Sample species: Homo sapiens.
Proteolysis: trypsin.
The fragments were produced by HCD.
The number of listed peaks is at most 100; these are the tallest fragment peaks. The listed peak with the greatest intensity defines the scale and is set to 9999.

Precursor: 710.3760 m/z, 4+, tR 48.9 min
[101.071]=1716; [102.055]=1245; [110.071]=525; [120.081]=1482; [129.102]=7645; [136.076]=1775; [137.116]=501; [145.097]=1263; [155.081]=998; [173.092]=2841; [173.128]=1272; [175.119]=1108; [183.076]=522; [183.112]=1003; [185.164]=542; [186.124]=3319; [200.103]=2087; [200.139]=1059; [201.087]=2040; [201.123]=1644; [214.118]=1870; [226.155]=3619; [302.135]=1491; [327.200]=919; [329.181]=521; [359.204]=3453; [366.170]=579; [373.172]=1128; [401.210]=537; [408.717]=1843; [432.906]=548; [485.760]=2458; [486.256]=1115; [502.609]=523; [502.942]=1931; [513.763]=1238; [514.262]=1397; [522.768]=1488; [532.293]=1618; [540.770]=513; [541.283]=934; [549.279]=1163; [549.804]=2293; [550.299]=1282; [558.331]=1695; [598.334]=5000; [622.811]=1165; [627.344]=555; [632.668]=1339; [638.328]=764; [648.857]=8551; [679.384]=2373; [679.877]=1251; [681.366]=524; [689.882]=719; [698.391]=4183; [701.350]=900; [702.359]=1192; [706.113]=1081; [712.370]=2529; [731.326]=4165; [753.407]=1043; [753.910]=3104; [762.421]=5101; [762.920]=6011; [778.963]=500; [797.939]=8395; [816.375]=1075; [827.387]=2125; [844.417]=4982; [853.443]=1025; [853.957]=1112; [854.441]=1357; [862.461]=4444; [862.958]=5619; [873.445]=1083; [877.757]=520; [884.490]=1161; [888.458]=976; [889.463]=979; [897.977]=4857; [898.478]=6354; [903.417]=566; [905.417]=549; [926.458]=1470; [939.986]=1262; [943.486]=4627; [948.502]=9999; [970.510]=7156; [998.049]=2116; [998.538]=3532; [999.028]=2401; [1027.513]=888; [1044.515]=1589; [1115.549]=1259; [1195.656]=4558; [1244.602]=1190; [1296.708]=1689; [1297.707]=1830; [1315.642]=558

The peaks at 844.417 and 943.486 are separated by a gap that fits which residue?
The match is valine (V): gap 99.069, residue mass 99.068.

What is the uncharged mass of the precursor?
2837.475 Da [(m/z − 1.00728) × 4].

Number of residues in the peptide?
Length: 26 residues.

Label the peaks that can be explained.
101.071 (Imm-Q); 102.055 (Imm-E); 145.097 (internal TA-CO); 155.081 (internal TA-H2O); 173.092 (internal TA); 173.128 (internal VT-CO); 175.119 (y1); 183.076 (internal AE-H2O); 183.112 (internal VT-H2O); 186.124 (b2); 200.103 (internal AQ); 200.139 (internal AK); 201.087 (internal AE); 201.123 (internal VT); 226.155 (internal PK); 302.135 (internal TAE); 327.200 (internal TPK); 329.181 (internal QVT); 359.204 (y3); 366.170 (b7++); 373.172 (internal TAEA); 401.210 (b4); 432.906 (y11+++); 485.760 (y8++); 513.763 (b10-H2O++); 514.262 (b10-NH3++); 522.768 (b10++); 532.293 (y14+++); 549.279 (b11-H2O++); 549.804 (y9++); 558.331 (y5); 598.334 (y10++); 622.811 (b12++); 632.668 (y17+++); 638.328 (internal PKPWE); 648.857 (y11++); 689.882 (y12-NH3++); 698.391 (y12++); 706.113 (precursor-NH3++++); 731.326 (b7); 753.407 (y13-H2O++); 753.910 (y13-NH3++); 762.421 (y13++); 762.920 (y13++ 13C); 797.939 (y14++); 827.387 (b8-NH3); 844.417 (b8); 853.443 (y15-H2O++); 853.957 (y15-NH3++); 862.461 (y15++); 862.958 (y15++ 13C); 873.445 (y7); 889.463 (y16-NH3++); 897.977 (y16++); 898.478 (y16++ 13C); 926.458 (b9-NH3); 939.986 (y17-NH3++); 943.486 (b9); 948.502 (y17++); 970.510 (y8); 998.049 (y18++); 1027.513 (b10-NH3); 1044.515 (b10); 1195.656 (y10); 1244.602 (b12); 1296.708 (y11); 1297.707 (y11 13C); 1315.642 (b13)

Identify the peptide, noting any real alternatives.
GKNTTNDLVTAEAQVTPKPWEAKPSR
Confidence: 99%

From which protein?
RecQ-mediated genome instability protein 1 (RMI1, Q9H9A7), residues 108 to 133.

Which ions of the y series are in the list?
y1, y3, y5, y7, y8, y9, y10, y11, y12, y13, y14, y15, y16, y17 and y18.

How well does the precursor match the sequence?
The error is +2.7 ppm relative to the theoretical m/z of 710.3741.